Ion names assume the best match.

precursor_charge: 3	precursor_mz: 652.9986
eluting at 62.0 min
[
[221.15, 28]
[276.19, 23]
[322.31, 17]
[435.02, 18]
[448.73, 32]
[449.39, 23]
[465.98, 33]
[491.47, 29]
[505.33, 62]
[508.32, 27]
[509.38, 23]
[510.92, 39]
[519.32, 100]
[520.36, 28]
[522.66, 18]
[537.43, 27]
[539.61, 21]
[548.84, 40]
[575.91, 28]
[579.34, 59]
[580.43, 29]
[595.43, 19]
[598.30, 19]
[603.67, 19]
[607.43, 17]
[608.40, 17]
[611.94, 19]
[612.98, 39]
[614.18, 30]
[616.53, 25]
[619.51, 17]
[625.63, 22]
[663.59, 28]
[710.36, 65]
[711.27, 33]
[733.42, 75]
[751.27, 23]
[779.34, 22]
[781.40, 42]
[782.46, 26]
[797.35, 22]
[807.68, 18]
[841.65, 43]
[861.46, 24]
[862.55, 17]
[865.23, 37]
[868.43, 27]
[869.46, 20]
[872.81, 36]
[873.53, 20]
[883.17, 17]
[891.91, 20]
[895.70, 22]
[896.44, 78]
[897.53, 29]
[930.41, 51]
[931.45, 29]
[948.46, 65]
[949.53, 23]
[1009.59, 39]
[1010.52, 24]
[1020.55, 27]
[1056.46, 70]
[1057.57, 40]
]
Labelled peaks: 276.19: y2, 519.32: y4, 733.42: y6, 861.46: y7, 948.46: y8, 797.35: b7, 896.44: b8, 448.73: b8 2+, 1009.59: b9, 505.33: b9 2+, 548.84: b10 2+, 612.98: b11 2+, 663.59: b12 2+, 841.65: b15 2+, 891.91: b16 2+, 779.34: b7-H2O, 883.17: b16-H2O 2+, 520.36: y4 isotope, 862.55: y7 isotope, 897.53: b8 isotope, 949.53: y8 isotope, 1010.52: b9 isotope
First choice: SIHDALC(+57.02)VISQTINETR, high, 99%
Modifications: carbamidomethylation on C7
Elemental formula: C81H137N25O29S
Theoretical neutral mass: 1955.9735 Da
Intensity explained: 41%
Backbone bonds with an ion: 9 of 16
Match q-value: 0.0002
Source protein: CCT-beta (TCDM_04540, V5BL37)
Location: 388-404
Taxon: Trypanosoma cruzi
Measured neutral mass: 1955.974 Da
Stretches of unproven order: S1-C7, N14-E15

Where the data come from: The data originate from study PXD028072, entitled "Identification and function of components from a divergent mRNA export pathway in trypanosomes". The sample derives from Trypanosoma cruzi Dm28c. Conditions of this sample: strain: Dm28c; genotype: wild type. Proteolytic enzyme: trypsin. The mass spectrometer was LTQ Orbitrap XL ETD. Low-resolution MS/MS; allow 0.5 m/z on fragment masses.